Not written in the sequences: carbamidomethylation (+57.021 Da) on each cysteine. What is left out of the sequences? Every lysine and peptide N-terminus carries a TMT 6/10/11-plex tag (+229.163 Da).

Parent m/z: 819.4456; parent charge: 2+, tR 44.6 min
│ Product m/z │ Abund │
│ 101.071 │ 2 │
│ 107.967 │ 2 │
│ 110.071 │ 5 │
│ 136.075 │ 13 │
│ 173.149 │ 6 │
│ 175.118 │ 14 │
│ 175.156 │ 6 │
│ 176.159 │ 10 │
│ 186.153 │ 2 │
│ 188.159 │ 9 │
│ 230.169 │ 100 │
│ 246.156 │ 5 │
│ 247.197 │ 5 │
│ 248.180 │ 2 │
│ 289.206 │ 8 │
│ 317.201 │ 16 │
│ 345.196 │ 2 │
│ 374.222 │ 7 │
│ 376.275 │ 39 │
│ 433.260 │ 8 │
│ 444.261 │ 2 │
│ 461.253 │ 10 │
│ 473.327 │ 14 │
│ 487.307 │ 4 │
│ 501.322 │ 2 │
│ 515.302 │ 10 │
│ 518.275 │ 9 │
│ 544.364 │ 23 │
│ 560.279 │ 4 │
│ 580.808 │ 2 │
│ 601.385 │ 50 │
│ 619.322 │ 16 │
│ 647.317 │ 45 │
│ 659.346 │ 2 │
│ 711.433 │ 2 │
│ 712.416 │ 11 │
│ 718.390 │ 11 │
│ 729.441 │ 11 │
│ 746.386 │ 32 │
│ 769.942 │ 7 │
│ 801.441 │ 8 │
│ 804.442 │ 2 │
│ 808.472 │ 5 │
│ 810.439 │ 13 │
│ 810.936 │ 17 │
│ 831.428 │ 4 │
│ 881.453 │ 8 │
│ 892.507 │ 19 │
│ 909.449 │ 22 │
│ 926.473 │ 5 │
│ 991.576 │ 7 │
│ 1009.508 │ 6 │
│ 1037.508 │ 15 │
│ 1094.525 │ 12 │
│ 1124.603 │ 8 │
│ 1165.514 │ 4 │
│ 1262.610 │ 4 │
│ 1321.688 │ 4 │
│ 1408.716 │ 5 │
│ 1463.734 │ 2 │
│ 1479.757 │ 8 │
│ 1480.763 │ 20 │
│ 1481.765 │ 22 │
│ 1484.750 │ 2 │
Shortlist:
1. SGSGEVYQGPAK (0.99)
Formula: C66[13C]8H118N16[15N]2O23; Matched intensity: 72%; Residues whose order the peaks leave open: P10-A11
Fragment assignments: 376.275: y1, 544.364: y3, 601.385: y4, 729.441: y5, 892.507: y6, 991.576: y7, 1321.688: y11, 317.201: b1, 374.222: b2, 461.253: b3, 518.275: b4, 647.317: b5, 746.386: b6, 909.449: b7, 1037.508: b8, 1094.525: b9, 1262.610: b11, 712.416: y5-NH3, 580.808: y9-NH3^2, 289.206: a1, 433.260: a3, 619.322: a5, 718.390: a6, 881.453: a7, 1009.508: a8, 810.439: p-H2O^2, 810.936: p-NH3^2, 101.071: Q immonium, 136.075: Y immonium, 230.169: whole tag

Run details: Sample from Mus musculus. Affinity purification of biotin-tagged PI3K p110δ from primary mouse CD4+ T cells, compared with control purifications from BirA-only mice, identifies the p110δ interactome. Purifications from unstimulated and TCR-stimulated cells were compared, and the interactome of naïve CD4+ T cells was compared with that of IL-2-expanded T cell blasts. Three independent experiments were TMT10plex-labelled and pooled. Sample conditions: material: CD4+ T cell blasts; extract: streptavidin affinity purification; mixed: p110δ-AviTag vs control pull-down, unstimulated vs TCR-stimulated. Protease: trypsin. Mass spectrometer: Q Exactive Plus. Fragmentation method: HCD.